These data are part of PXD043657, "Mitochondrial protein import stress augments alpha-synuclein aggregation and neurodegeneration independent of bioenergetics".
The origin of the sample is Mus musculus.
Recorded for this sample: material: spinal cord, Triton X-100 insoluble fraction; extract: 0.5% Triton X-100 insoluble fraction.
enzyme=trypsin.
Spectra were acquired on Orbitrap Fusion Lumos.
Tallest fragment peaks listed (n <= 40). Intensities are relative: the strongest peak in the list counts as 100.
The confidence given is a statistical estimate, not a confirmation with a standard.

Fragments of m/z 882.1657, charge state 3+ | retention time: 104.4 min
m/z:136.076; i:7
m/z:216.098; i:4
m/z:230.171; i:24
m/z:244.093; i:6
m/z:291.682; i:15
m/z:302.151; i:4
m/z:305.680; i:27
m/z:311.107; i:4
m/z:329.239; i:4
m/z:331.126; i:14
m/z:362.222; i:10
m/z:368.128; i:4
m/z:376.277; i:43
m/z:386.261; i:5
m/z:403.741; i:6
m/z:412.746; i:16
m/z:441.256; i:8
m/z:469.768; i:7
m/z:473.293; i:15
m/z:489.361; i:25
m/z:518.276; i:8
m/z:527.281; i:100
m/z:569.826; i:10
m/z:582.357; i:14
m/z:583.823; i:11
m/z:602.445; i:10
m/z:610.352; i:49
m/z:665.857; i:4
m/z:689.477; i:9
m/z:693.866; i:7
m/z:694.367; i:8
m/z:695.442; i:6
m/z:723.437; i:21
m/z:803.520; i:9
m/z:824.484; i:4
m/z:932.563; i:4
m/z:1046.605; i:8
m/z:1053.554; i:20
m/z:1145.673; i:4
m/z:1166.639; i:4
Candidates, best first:
* (tmt)-VGSHITGGDIYGIVNENSLIK(tmt) (prob. 99%)
Elemental formula: C112[13C]8H196N28[15N]2O36 | Theoretical neutral mass: 2643.4638 Da | Intensity explained: 93% | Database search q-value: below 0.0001 | Protein match: V-type proton ATPase catalytic subunit A (Atp6v1a, P50516) | Protein's organism: Mus musculus
Assignments:
376.277,y1 +K(tmt)
489.361,y2 +I
602.445,y3 +L
689.477,y4 +S
803.520,y5 +N
932.563,y6 +E
1046.605,y7 +N
1145.673,y8 +V
329.239,b1 +(tmt)-V
386.261,b2 +G
473.293,b3 +S
610.352,b4 +H
305.680,b4++
723.437,b5 +I
362.222,b5++
824.484,b6 +T
412.746,b6++
441.256,b7++ +G
469.768,b8++ +G
1053.554,b9 +D
527.281,b9++
1166.639,b10 +I
583.823,b10++
693.866,b12++ +YG
403.741,b6-H2O++
518.276,b9-H2O++
582.357,a4
695.442,a5
216.098,TGG internal
244.093,NE internal
331.126,ENS internal
136.076,immonium Y
230.171,whole tag
694.367,b12++ 13C